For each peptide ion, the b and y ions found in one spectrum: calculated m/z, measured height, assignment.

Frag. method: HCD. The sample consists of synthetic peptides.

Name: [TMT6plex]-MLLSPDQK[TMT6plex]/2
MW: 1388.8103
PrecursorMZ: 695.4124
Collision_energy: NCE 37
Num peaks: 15
358.711 20 y4²⁺
361.211 899 b1
376.276 280 y1
402.227 10 y5²⁺
474.295 899 b2
504.334 999 y2
587.379 699 b3
619.361 90 y3
674.411 599 b4
716.414 859 y4
803.446 609 y5
886.491 400 b6
916.530 320 y6
1014.549 70 b7
1029.614 240 y7

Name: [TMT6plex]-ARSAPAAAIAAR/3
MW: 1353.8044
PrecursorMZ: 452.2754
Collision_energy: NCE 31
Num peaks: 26
175.119 759 y1
215.642 30 y4²⁺
229.158 210 b2²⁺
246.156 90 y2
272.674 250 b3²⁺
301.207 40 b1
308.192 230 b4²⁺
317.193 310 y3
356.719 120 b5²⁺
370.724 250 y8²⁺
392.237 210 b6²⁺
427.756 330 b7²⁺
430.277 310 y4
463.274 999 b8²⁺
501.314 450 y5
519.817 789 b9²⁺
555.335 839 b10²⁺
572.352 509 y6
590.854 270 b11²⁺
643.389 390 y7
740.441 490 y8
783.467 50 b6
811.478 190 y9
854.505 70 b7
898.510 130 y10
925.542 300 b8

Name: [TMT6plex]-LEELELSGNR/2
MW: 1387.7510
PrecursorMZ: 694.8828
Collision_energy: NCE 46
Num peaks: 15
175.119 589 y1
289.162 60 y2
343.254 330 b1
346.183 110 y3
433.215 120 y4
472.297 480 b2
546.299 230 y5
601.339 999 b3
675.342 40 y6
714.424 380 b4
788.426 90 y7
843.466 350 b5
917.469 50 y8
956.550 30 b6
1046.511 30 y9

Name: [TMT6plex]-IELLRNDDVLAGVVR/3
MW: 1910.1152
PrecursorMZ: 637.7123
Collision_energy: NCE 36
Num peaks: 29
175.119 709 y1
274.187 60 y2
343.254 100 b1
373.256 20 y3
427.787 160 b5²⁺
430.277 170 y4
472.297 200 b2
484.808 40 b6²⁺
501.314 280 y5
542.322 559 b7²⁺
585.381 220 b3
599.835 999 b8²⁺
607.336 30 y11²⁺
614.398 290 y6
649.369 230 b9²⁺
663.878 20 y12²⁺
698.465 170 b4
705.911 160 b10²⁺
713.467 519 y7
720.420 130 y13²⁺
741.430 140 b11²⁺
769.941 579 b12²⁺
784.941 120 y14²⁺
819.475 200 b13²⁺
828.494 290 y8
869.009 100 b14²⁺
943.521 50 y9
1057.564 70 y10
1198.663 10 b8

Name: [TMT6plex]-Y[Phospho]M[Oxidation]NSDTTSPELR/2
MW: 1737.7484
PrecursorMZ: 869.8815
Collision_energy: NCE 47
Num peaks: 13
175.119 979 y1
288.203 999 y2
417.246 30 y3
473.200 500 b1
514.298 380 y4
601.330 250 y5
620.235 20 b2
702.378 210 y6
803.426 480 y7
918.453 70 y8
936.337 20 b5
1005.485 60 y9
1119.528 40 y10

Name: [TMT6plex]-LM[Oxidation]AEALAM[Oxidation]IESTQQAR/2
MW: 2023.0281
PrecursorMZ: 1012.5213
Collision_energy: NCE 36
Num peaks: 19
175.119 460 y1
246.156 80 y2
343.254 999 b1
374.215 60 y3
490.290 220 b2
502.273 210 y4
603.321 180 y5
690.353 899 y6
761.406 330 b5
819.396 300 y7
874.491 240 b6
932.480 320 y8
945.528 559 b7
1079.515 70 y9
1092.563 70 b8
1150.552 160 y10
1263.636 70 y11
1334.673 150 y12
1534.753 60 y14

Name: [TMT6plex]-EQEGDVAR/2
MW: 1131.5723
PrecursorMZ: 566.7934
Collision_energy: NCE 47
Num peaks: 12
175.119 999 y1
246.156 110 y2
345.224 809 y3
359.213 350 b1
487.271 290 b2
517.273 170 y5
616.314 140 b3
646.315 50 y6
673.335 100 b4
774.374 80 y7
788.362 829 b5
887.431 40 b6

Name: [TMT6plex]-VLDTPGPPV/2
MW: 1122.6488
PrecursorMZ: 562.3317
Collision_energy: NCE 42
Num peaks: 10
118.086 30 y1
215.139 779 y2
312.192 639 y3
329.239 430 b1
369.213 40 y4
442.323 230 b2
557.350 999 b3
658.397 619 b4
755.450 110 b5
812.472 639 b6

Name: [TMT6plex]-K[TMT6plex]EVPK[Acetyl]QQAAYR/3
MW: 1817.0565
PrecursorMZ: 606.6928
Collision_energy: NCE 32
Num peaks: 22
175.119 170 y1
294.218 60 b1²⁺
338.182 40 y2
358.739 859 b2²⁺
408.273 999 b3²⁺
409.219 40 y3
456.800 40 b4²⁺
480.257 60 y4
502.270 290 y8²⁺
541.852 250 b5²⁺
605.882 140 b6²⁺
608.315 110 y5
669.911 170 b7²⁺
705.429 170 b8²⁺
716.471 100 b2
736.374 140 y6
740.948 220 b9²⁺
815.539 160 b3
822.480 90 b10²⁺
906.479 60 y7
1003.532 659 y8
1102.600 80 y9

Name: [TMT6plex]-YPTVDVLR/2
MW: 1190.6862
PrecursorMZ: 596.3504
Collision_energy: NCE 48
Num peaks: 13
175.119 999 y1
288.203 110 y2
387.271 669 y3
393.234 599 b1
490.286 30 b2
502.298 60 y4
591.334 190 b3
601.367 40 y5
690.402 40 b4
702.414 40 y6
799.467 150 y7
805.429 340 b5
904.498 10 b6

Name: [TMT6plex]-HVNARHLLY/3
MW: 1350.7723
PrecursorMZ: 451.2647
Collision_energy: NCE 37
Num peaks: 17
182.081 230 y1
184.118 30 b1²⁺
290.674 50 b3²⁺
295.165 40 y2
326.192 30 b4²⁺
367.229 250 b1
404.243 999 b5²⁺
466.298 70 b2
472.772 759 b6²⁺
529.314 260 b7²⁺
580.340 70 b3
585.857 40 b8²⁺
651.378 90 b4
772.446 30 y6
807.479 200 b5
886.489 50 y7
944.538 50 b6

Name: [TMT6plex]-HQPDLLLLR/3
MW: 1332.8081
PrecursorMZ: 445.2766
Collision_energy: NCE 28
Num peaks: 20
175.119 140 y1
184.118 60 b1²⁺
248.147 470 b2²⁺
257.689 20 y4²⁺
288.203 150 y2
296.674 30 b3²⁺
354.187 999 b4²⁺
367.229 849 b1
401.287 539 y3
410.729 290 b5²⁺
420.271 529 y7²⁺
467.271 130 b6²⁺
495.288 679 b2
514.371 559 y4
523.813 20 b7²⁺
627.455 450 y5
707.367 100 b4
742.482 240 y6
820.451 50 b5
839.535 360 y7